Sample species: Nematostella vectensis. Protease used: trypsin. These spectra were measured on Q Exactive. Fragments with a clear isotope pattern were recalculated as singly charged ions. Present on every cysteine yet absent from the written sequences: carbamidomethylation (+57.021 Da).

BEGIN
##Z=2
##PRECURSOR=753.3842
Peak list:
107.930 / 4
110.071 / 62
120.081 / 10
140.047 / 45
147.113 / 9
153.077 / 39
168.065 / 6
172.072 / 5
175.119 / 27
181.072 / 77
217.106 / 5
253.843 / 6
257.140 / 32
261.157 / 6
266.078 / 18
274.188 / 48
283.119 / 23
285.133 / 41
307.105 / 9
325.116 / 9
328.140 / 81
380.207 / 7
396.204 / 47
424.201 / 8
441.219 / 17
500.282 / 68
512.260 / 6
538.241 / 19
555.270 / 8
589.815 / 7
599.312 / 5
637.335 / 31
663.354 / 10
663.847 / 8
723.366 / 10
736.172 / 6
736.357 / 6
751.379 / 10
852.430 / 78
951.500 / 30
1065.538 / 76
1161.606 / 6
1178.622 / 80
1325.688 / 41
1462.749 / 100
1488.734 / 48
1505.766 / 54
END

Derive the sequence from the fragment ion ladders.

Precursor m/z = 753.3842, charge = 2+, neutral mass = 1504.754 Da.

y ladder as read from the C-terminus, with water plus a proton (19.018) as the base:
y1 175.119: +156.101 = R
y2 274.188: +99.069 = V
y4 500.282: +226.094 = a mass that would fit E + P
y5 637.335: +137.053 = H
y6 751.379: +114.044 = N
y7 852.430: +101.051 = T
y8 951.500: +99.070 = V
y9 1065.538: +114.038 = N
y10 1178.622: +113.084 = L/I
y11 1325.688: +147.066 = F
Gap between the last y ion and the whole peptide (MH+): 180.07 = H with the terminal +43.01

Reading from the N-terminal end, the b series starts at a proton (1.007):
b1 181.072: +180.065 = H with the terminal +43.01
b2 328.140: +147.068 = F
b3 441.219: +113.079 = L/I
b4 555.270: +114.051 = N

Reading, N- to C-terminus: (+43.01)-HFLNVTNH[226.094]VR (unresolved stretches are given as masses). L = Leu or Ile.

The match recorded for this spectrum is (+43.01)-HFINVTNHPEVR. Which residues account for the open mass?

- PE: calculated 226.095, observed 226.094
The whole peptide comes to 1504.754 Da, against 1504.754 measured.

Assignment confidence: 90%
Matched peaks:
| m/z | ion |
|---|---|
| 328.14 | b2 |
| 1178.62 | y10 |
| 852.43 | y7 |
| 181.07 | b1 |
| 1065.54 | y9 |
| 500.28 | y4 |
| 110.07 | H immonium |
| 1505.77 | prec |
| 274.19 | y2 |
| 1325.69 | y11 |
| 153.08 | a1 |
| 637.34 | y5 |
| 951.50 | y8 |
| 175.12 | y1 |
| 538.24 | b4-17 |
| 441.22 | b3 |
| 751.38 | y6 |
| 663.35 | y11^2+ |
| 120.08 | F immonium |
| 555.27 | b4 |
| 589.82 | y10^2+ |
| 1161.61 | y10-17 |
| 261.16 | FI internal |